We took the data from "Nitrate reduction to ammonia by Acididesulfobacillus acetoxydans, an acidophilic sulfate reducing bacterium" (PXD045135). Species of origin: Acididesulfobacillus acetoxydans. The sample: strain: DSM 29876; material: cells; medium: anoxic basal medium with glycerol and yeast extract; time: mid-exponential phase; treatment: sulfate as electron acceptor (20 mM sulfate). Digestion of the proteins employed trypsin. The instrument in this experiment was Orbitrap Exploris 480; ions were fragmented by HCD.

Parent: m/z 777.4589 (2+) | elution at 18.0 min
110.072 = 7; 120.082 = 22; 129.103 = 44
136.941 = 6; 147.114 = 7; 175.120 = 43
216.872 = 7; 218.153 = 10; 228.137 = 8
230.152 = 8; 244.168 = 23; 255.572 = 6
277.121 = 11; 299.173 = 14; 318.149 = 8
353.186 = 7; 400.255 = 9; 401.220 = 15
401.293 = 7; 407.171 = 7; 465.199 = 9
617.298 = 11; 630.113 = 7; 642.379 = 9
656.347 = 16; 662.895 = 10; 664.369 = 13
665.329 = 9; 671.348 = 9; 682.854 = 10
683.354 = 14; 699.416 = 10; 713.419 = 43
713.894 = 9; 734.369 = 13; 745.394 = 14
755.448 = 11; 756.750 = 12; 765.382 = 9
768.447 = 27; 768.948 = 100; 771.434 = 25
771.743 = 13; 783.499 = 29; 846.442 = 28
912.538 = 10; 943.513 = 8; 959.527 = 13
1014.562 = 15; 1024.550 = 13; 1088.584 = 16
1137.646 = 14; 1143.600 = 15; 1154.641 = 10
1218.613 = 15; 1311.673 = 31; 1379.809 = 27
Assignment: KTGIIEEPREILR (confidence 0.99)
Modifications: none; Calculated mass: 1552.8937 Da; Intensity explained: 42%; Cleavages seen: 7 of 12; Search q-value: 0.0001; Protein match: 4Fe-4S ferredoxin, iron-sulphur binding, conserved site (DEACI_4128, A0A8S0Y4V7); Taxon: Acididesulfobacillus acetoxydans; Neutral mass: 1552.903 Da; Residues the ladder does not order: G3-I4, I5-E6, P8-E10
Ions assigned:
* 175.120 = y1
* 230.152 = b2
* 400.255 = b4
* 401.293 = y3
* 642.379 = b6
* 662.895 = y11 2+
* 713.419 = y12 2+
* 768.447 = precursor-H2O 2+
* 768.948 = precursor-NH3 2+
* 771.434 = b7
* 783.499 = y6
* 912.538 = y7
* 1024.550 = y8-NH3
* 1137.646 = y9-NH3
* 1154.641 = y9
* 1379.809 = b12